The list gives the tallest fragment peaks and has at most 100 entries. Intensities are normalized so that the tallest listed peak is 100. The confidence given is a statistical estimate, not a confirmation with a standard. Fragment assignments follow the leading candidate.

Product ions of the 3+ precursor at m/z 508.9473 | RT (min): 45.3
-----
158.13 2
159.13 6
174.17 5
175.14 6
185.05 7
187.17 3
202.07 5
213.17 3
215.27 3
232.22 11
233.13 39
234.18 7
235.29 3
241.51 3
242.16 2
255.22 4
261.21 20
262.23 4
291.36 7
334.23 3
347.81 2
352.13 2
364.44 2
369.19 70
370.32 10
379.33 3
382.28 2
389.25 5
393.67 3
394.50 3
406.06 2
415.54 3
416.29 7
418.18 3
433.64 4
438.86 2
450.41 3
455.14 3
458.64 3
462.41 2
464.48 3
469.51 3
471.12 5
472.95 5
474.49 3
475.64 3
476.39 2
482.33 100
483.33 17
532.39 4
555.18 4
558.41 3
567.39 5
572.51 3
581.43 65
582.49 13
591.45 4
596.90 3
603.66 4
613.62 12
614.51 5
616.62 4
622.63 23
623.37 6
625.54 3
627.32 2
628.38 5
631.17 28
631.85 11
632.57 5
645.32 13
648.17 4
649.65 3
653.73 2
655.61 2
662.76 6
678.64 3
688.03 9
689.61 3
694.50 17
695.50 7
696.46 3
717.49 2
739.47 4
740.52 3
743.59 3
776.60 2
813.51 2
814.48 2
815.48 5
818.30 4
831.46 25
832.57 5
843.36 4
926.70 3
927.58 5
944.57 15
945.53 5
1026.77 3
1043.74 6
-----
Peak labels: 175.14 -> y(1), 232.22 -> y(2), 369.19 -> y(3), 482.33 -> y(4), 581.43 -> y(5), 694.50 -> y(6), 347.81 -> y(6)++, 202.07 -> b(2), 532.39 -> b(5), 645.32 -> b(6), 831.46 -> b(7), 944.57 -> b(8), 174.17 -> a(2), 261.21 -> a(3), 159.13 -> Imm-W, 370.32 -> y(3) isotope, 483.33 -> y(4) isotope, 582.49 -> y(5) isotope, 695.50 -> y(6) isotope, 832.57 -> b(7) isotope, 945.53 -> b(8) isotope
Shortlist:
- NSSKDIWLVIHGR	0.99
Precursor error: -0.5 ppm | Intensity explained: 52% | Bonds covered: 9 of 12 | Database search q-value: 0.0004 | Measured neutral mass: 1523.820 Da

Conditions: The biological source of the sample is Ovis aries. Granulosa cells lysed in SDS buffer; 50 µg protein run on SDS-PAGE, cut into 4 strips, in-gel reduced, alkylated, trypsin digested, C18 cleaned; nanoLC (C18, 90 min gradient) on LTQ Orbitrap Velos Pro, positive DDA top-20 CID. Recorded for this sample: strain: Ile-de-France; material: granulosa cells from preovulatory follicles; fraction: gel band 3. Proteins were digested with trypsin. Recorded on LTQ Orbitrap Velos. Low-resolution MS/MS; allow 0.5 m/z on fragment masses.